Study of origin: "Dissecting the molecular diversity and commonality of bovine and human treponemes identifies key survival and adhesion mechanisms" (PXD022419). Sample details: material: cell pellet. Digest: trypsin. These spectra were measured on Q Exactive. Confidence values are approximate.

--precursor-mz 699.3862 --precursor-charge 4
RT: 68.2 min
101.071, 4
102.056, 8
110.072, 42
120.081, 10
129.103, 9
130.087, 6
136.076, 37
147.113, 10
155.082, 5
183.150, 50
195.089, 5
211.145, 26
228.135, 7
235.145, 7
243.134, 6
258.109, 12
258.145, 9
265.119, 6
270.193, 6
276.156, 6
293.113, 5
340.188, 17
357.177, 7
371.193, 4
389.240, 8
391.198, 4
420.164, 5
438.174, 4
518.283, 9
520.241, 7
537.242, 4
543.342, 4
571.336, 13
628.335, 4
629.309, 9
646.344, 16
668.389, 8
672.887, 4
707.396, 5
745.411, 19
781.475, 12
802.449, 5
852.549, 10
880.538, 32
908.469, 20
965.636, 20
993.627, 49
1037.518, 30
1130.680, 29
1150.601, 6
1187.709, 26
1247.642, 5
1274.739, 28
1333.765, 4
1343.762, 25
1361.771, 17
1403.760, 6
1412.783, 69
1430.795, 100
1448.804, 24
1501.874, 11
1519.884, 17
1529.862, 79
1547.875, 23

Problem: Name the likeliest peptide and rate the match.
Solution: RIPGFPIVLHGSSSVPIEYVQEIEK
How sure: 0.99

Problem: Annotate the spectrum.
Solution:
y1	147.113
y2	276.156
y3	389.240
y4	518.283
y5	646.344
y6	745.411
y7	908.469
y8	1037.518
y9	1150.601
b2	270.193
b5	571.336
b6	668.389
b7	781.475
b8	880.538
b9	993.627
b10	1130.680
b11	1187.709
b12	1274.739
b13	1361.771
b14	1448.804
b15	1547.875
y1-H2O	129.103
y1-NH3	130.087
y2-H2O	258.145
y5-H2O	628.335
y5-NH3	629.309
b13-H2O	1343.762
b14-H2O	1430.795
b15-H2O	1529.862
a5	543.342
a8	852.549
a9	965.636
a15	1519.884
int PG	155.082
int IP-CO	183.150
int HG	195.089
int IP	211.145
int VQ	228.135
int IE	243.134
int QE	258.109
int EY-CO	265.119
int EY	293.113
int PIE	340.188
int VQE	357.177
int QEI	371.193
int YVQ	391.198
int EYVQ	520.241
Imm-Q	101.071
Imm-E	102.056
Imm-H	110.072
Imm-F	120.081
Imm-Y	136.076

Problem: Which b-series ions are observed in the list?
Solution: b2, b5, b6, b7, b8, b9, b10, b11, b12, b13, b14 and b15.

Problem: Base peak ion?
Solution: It is b14-H2O at m/z 1430.795: the first 14 residues (RIPGFPIVLHGSSS), charge 1+ after loss of water.

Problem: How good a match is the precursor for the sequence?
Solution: Against the calculated m/z of 699.3839, the error is +3.3 ppm.

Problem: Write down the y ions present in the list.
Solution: y1, y2, y3, y4, y5, y6, y7, y8 and y9.